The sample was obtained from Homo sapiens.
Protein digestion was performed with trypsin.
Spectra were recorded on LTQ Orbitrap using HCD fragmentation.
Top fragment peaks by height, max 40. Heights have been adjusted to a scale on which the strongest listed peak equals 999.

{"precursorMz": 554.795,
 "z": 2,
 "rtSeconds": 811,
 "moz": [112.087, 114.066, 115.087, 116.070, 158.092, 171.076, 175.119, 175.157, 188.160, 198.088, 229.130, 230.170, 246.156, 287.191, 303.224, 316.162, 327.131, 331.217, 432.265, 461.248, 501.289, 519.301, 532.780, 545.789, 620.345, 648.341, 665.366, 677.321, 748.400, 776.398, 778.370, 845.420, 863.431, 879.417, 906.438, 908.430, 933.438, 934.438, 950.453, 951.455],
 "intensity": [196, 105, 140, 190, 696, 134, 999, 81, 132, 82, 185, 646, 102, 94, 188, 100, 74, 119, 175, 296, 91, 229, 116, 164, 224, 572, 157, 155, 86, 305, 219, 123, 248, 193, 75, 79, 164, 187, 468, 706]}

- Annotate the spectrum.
  112.087,Imm-R-NH3
158.092,y1-NH3+
175.119,y1+
229.130,y2-NH3+
230.170,tag ion
246.156,y2+
303.224,a1+
316.162,y3-NH3+
331.217,b1+
432.265,b2+
461.248,y4+
501.289,b3-H2O+
519.301,b3+
545.789,prec-H2O++
620.345,a4+
648.341,b4+
677.321,y6+
748.400,a5+
776.398,b5+
778.370,y7+
845.420,b6-H2O+
863.431,b6+

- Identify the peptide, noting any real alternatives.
  (tmt)-TTSEQSAR
P(correct): 0.99

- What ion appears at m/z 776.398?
  m/z 776.398, ion b5+, the first 5 residues (TTSEQ), charge 1+.

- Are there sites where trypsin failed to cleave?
  There are none.